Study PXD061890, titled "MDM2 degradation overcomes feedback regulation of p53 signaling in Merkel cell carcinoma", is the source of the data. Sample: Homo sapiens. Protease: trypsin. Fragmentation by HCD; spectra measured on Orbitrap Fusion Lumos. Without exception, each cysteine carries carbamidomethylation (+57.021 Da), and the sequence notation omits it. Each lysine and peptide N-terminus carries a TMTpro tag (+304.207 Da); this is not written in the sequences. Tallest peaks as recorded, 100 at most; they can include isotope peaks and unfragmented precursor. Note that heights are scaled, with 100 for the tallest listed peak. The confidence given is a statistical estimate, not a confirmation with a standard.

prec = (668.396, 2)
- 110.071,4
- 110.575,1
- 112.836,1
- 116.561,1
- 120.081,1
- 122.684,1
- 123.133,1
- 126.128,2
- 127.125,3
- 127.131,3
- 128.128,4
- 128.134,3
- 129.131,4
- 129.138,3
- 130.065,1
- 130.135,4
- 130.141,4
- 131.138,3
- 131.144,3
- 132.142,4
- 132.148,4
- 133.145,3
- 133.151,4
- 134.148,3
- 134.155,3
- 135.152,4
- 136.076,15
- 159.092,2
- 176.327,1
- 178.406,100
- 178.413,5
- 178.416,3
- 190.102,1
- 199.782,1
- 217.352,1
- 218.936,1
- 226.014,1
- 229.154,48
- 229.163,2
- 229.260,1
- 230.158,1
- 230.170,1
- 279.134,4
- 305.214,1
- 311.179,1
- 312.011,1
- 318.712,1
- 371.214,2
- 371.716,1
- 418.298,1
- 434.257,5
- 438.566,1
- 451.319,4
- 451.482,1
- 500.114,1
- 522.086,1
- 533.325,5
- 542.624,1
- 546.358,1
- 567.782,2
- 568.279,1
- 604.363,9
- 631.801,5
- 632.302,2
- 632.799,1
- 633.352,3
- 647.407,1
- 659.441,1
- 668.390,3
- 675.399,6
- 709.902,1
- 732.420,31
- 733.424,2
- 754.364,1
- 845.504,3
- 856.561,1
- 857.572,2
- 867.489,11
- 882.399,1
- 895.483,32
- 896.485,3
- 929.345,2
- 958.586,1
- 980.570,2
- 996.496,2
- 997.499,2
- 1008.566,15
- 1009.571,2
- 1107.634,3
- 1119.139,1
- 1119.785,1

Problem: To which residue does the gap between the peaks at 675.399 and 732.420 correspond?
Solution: Subtraction gives 57.021, which matches the residue mass of glycine (G) (57.021).

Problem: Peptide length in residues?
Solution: 10 residues.

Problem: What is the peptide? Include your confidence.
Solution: EVAAGYLVPL
Posterior probability: 0.99
Also possible: none found

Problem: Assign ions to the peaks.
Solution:
126.13 reporter
127.13 reporter
127.13 reporter
128.13 reporter
128.13 reporter
129.13 reporter
129.14 reporter
130.14 reporter
130.14 reporter
131.14 reporter
131.14 reporter
132.14 reporter
132.15 reporter
133.15 reporter
133.15 reporter
134.15 reporter
134.16 reporter
135.15 reporter
136.08 Imm-Y
229.15 y2+
230.16 y2+ M+1
305.21 tag ion
434.26 b1+
533.33 b2+
604.36 b3+
647.41 a4+
675.40 b4+
732.42 b5+
733.42 b5+ M+1
867.49 a6+
895.48 b6+
896.49 b6+ M+1
980.57 a7+
1008.57 b7+
1009.57 b7+ M+1
1107.63 b8+